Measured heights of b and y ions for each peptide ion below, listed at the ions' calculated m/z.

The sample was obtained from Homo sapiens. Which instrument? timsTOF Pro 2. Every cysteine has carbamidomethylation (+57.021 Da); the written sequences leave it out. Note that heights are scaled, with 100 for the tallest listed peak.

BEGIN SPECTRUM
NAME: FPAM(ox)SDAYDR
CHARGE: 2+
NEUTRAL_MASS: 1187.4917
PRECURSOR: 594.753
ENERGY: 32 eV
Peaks
245.1284 36 (b2)
290.1459 31 (y2)
453.2092 17 (y3)
524.2463 100 (y4)
639.2733 12 (y5)
665.2599 24 (b6)
726.3053 67 (y6)
736.2971 33 (b7)
873.3407 31 (y7)
944.3778 44 (y8)
1041.4305 14 (y9)
END SPECTRUM

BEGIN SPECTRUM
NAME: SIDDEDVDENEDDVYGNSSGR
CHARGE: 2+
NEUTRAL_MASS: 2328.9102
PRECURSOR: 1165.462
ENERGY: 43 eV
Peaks
560.2198 46 (b5)
577.2689 23 (y6)
740.3322 100 (y7)
1132.4276 75 (b10)
1312.5400 88 (y12)
END SPECTRUM

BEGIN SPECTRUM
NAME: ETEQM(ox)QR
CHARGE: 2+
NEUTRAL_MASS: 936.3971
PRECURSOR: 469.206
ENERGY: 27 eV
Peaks
231.0975 19 (b2)
303.1775 69 (y2)
450.2129 100 (y3)
578.2715 72 (y4)
707.3141 57 (y5)
808.3618 78 (y6)
END SPECTRUM

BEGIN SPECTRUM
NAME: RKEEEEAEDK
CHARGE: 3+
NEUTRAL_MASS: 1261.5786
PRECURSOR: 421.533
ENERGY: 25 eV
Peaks
262.1397 40 (y2)
272.1479 39 (b4^2)
285.2033 47 (b2)
336.6692 18 (b5^2)
391.1823 40 (y3)
401.1905 53 (b6^2)
414.2459 73 (b3)
436.7090 63 (b7^2)
462.2195 100 (y4)
501.2303 45 (b8^2)
543.2885 61 (b4)
553.7460 26 (y9^2)
558.7438 44 (b9^2)
591.2620 57 (y5)
672.3311 70 (b5)
720.3046 32 (y6)
801.3737 26 (b6)
849.3472 5 (y7)
872.4108 39 (b7)
978.3898 7 (y8)
1001.4534 23 (b8)
END SPECTRUM

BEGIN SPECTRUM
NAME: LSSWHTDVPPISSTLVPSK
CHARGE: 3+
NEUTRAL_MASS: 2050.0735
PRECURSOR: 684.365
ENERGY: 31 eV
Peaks
331.1976 100 (y3)
430.2660 41 (y4)
512.2484 41 (b9^2)
543.3501 47 (y5)
560.7747 56 (b10^2)
563.3293 68 (y11^2)
611.2936 36 (b5)
617.3168 53 (b11^2)
644.3978 42 (y6)
704.3488 24 (b13^2)
731.4298 23 (y7)
754.8726 20 (b14^2)
818.4618 62 (y8)
827.3682 11 (b7)
926.4366 37 (b8)
931.5459 27 (y9)
969.5020 42 (y18^2)
1028.5986 10 (y10)
1125.6514 43 (y11)
END SPECTRUM

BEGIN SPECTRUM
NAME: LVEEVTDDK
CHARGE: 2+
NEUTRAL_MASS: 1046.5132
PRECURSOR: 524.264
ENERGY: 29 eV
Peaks
213.1598 39 (b2)
262.1397 52 (y2)
342.2024 40 (b3)
377.1667 50 (y3)
471.2449 31 (b4)
478.2144 87 (y4)
577.2828 49 (y5)
671.3610 21 (b6)
706.3254 37 (y6)
786.3880 23 (b7)
835.3680 100 (y7)
934.4364 36 (y8)
END SPECTRUM

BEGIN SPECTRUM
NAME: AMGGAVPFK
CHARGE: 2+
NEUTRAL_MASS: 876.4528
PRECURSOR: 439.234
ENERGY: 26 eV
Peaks
294.1812 25 (y2)
317.1278 14 (b4)
388.1649 14 (b5)
391.2340 100 (y3)
487.2333 17 (b6)
490.3024 15 (y4)
561.3395 21 (y5)
618.3610 28 (y6)
675.3824 63 (y7)
806.4229 5 (y8)
END SPECTRUM

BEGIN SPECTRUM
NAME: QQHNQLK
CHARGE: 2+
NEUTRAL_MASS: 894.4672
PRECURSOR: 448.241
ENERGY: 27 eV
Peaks
257.1244 92 (b2)
260.1969 39 (y2)
388.2554 100 (y3)
394.1833 35 (b3)
502.2984 77 (y4)
508.2263 47 (b4)
636.2849 59 (b5)
639.3573 95 (y5)
767.4159 58 (y6)
END SPECTRUM

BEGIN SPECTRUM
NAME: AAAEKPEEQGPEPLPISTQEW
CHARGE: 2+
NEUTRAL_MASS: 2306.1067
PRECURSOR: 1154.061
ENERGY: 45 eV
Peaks
205.0972 75 (y1)
334.1397 26 (y2)
343.1612 60 (b4)
462.1983 100 (y3)
471.2562 65 (b5)
563.2460 100 (y4)
650.2780 82 (y5)
763.3621 40 (y6)
826.3941 47 (b8)
860.4149 72 (y7)
954.4527 75 (b9)
1011.4742 21 (b10)
1070.5516 18 (y9)
1657.8431 54 (b16)
END SPECTRUM

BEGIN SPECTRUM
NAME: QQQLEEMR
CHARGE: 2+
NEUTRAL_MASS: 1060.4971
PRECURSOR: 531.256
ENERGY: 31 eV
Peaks
257.1244 29 (b2)
306.1594 71 (y2)
385.1830 14 (b3)
435.2020 47 (y3)
498.2671 24 (b4)
564.2446 86 (y4)
677.3287 100 (y5)
805.3873 98 (y6)
933.4459 60 (y7)
END SPECTRUM

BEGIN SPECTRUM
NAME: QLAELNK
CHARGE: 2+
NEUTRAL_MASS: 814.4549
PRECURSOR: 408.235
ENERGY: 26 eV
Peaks
242.1499 30 (b2)
261.1557 18 (y2)
313.1870 50 (b3)
374.2398 52 (y3)
503.2824 48 (y4)
574.3195 100 (y5)
669.3566 42 (b6)
687.4036 58 (y6)
END SPECTRUM

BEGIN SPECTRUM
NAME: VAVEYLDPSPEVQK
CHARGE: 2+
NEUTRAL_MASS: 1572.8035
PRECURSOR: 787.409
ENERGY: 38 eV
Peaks
270.1812 42 (b3)
275.1714 19 (y2)
374.2398 19 (y3)
399.2238 25 (b4)
562.2872 46 (b5)
600.3351 100 (y5)
675.3712 37 (b6)
687.3672 31 (y6)
784.4199 94 (y7)
790.3981 53 (b7)
899.4469 66 (y8)
1012.5309 19 (y9)
1175.5942 16 (y10)
1304.6368 18 (y11)
END SPECTRUM

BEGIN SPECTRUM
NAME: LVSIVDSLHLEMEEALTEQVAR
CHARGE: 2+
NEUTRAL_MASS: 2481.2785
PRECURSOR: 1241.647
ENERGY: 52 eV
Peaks
473.2831 47 (y4)
512.3442 67 (b5)
602.3256 100 (y5)
627.3712 58 (b6)
703.3734 56 (y6)
714.4033 74 (b7)
827.4873 42 (b8)
887.4945 21 (y8)
964.5462 23 (b9)
END SPECTRUM

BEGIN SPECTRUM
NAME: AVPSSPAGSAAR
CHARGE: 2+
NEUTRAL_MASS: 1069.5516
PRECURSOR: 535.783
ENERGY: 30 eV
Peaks
246.1561 87 (y2)
404.2252 40 (y4)
442.2296 100 (b5)
461.2467 18 (y5)
532.2838 77 (y6)
629.3365 80 (y7)
716.3686 52 (y8)
803.4006 47 (y9)
900.4534 92 (y10)
END SPECTRUM